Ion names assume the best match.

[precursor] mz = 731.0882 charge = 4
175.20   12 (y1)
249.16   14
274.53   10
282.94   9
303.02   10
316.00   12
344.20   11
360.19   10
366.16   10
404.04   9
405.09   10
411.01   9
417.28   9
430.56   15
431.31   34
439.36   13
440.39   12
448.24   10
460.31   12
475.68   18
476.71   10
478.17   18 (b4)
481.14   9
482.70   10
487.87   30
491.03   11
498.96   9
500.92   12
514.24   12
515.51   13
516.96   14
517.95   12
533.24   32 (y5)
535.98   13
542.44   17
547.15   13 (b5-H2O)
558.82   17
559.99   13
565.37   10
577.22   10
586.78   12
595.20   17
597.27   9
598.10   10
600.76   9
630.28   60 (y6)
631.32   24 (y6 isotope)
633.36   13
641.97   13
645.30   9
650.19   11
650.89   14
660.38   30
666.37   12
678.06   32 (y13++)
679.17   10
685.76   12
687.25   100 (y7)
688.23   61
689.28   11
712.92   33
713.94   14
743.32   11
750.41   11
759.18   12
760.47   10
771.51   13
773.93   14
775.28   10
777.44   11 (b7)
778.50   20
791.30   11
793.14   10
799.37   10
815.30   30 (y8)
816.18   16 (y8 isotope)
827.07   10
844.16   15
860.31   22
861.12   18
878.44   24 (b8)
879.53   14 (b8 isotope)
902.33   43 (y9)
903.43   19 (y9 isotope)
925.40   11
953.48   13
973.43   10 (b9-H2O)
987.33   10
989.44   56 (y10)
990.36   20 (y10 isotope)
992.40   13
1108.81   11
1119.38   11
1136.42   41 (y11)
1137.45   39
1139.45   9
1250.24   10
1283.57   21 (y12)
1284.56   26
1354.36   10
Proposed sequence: TM(ox)TQSLVTLAEDNM(ox)AFFSSQGPGETAR, probability 99%
Elemental formula: C122H193N33O46S2
Theoretical neutral mass: 2920.3219 Da
Precursor mass error: +0.6 ppm
Bonds covered: 13 of 26
Neutral mass: 2920.324 Da

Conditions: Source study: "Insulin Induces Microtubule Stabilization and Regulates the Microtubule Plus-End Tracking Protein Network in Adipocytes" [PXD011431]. The study covers Rattus norvegicus and Mus musculus. Low-resolution MS/MS; allow 0.5 m/z on fragment masses.